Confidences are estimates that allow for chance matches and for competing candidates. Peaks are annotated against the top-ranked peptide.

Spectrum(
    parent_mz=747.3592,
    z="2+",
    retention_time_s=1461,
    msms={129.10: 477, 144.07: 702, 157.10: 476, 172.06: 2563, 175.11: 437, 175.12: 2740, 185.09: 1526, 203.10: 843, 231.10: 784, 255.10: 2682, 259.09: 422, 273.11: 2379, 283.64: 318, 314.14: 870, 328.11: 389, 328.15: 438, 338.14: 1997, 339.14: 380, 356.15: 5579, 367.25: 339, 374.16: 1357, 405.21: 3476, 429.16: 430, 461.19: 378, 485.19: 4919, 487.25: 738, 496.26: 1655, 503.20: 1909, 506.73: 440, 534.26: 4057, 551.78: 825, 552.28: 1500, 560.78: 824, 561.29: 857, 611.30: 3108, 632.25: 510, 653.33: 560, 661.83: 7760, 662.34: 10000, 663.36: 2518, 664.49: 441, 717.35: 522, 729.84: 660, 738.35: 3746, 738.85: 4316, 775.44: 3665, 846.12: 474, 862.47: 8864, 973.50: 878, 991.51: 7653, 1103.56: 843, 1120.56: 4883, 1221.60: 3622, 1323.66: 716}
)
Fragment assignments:
y1: 175.12
y3: 405.21
y4: 534.26
y6: 775.44
y7: 862.47
y8: 991.51
y8^2: 496.26
y9: 1120.56
y9^2: 560.78
y10: 1221.60
y10^2: 611.30
y11^2: 661.83
b1: 172.06
b2: 273.11
b3: 374.16
b4: 503.20
b5: 632.25
y8-H2O: 973.50
y8-H2O^2: 487.25
y9-H2O^2: 551.78
b2-H2O: 255.10
b3-H2O: 356.15
b4-H2O: 485.19
a1: 144.07
parent-H2O^2: 738.35
internal-TT-CO: 175.11
internal-TT-H2O: 185.09
internal-TT: 203.10
internal-TE: 231.10
internal-EE: 259.09
internal-TTEE: 461.19
y9^2 M+1: 561.29
parent-H2O^2 M+1: 738.85
Ranking:
1. [+42.0106]-ETTEESIKETER: 0.99
Modifications: acetylation on the N-terminus
Cleavages seen: 9 of 11
Protein match: Guanine deaminase (GDA, Q9Y2T3)
Position in protein: 182-193
Species: Homo sapiens
Order taken from the database: I7-K8, T10-E11

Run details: Derived from Homo sapiens. Protein cleavage by trypsin. The spectra were recorded with HCD fragmentation.